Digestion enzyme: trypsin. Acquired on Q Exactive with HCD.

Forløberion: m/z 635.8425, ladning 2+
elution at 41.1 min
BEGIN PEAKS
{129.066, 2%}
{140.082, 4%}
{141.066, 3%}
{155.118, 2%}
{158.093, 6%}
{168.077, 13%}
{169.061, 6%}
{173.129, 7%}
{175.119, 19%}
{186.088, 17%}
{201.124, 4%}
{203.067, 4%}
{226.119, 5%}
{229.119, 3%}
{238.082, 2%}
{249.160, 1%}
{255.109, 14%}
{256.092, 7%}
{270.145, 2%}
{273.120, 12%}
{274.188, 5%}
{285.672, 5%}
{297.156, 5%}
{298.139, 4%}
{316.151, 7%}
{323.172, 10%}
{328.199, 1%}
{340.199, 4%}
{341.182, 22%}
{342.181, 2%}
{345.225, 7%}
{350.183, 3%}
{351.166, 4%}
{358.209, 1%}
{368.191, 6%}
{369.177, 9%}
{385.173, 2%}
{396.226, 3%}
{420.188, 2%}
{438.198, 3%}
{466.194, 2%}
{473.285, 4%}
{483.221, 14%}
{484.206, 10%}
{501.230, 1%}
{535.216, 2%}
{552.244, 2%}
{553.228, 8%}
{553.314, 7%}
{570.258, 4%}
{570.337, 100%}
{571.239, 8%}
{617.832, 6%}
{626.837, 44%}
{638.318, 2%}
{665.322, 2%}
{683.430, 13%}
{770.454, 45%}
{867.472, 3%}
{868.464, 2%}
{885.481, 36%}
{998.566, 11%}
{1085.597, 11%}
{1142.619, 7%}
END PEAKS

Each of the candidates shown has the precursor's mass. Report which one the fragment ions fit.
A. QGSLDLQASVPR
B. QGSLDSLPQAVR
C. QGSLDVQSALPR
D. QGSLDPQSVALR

The peptide is QGSLDSLPQAVR (B).

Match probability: 99%
Peak assignments: a2 158.093; b2-H2O 168.077; b2-NH3 169.061; internal SL-CO 173.129; y1 175.119; b2 186.088; internal SL 201.124; internal DS 203.067; internal PQ 226.119; internal LD 229.119; b3-H2O 255.109; b3-NH3 256.092; b3 273.120; y2 274.188; internal PQA 297.156; internal SLD-H2O 298.139; internal SLD 316.151; y3-NH3 328.199; y3 345.225; b4-H2O 368.191; b4-NH3 369.177; internal PQAV 396.226; y4 473.285; b5-H2O 483.221; b5-NH3 484.206; b5 501.230; y5-NH3 553.314; b6-H2O 570.258; y5 570.337; b6-NH3 571.239; parent-H2O^2 626.837; y7 770.454; y8-H2O 867.472; y8 885.481; y9 998.566; y10 1085.597; y11 1142.619